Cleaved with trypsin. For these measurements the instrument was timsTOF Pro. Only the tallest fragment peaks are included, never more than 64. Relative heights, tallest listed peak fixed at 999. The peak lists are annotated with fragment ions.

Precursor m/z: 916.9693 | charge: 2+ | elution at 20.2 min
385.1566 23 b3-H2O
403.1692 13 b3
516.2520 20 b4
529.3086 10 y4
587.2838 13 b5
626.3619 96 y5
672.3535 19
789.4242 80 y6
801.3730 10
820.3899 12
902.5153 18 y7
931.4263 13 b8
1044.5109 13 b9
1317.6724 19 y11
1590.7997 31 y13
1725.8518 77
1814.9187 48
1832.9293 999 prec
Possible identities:
1. ELC(cam)LASEQIYPRPEK (99%)
Chemical formula: C80H129N21O26S
Theoretical neutral mass: 1831.9138 Da
Precursor mass error: +5.6 ppm
Share of listed intensity explained: 89%
Bond coverage: 8 of 14
Stretches of unproven order: E1-L2, S6-Q8, R12-K15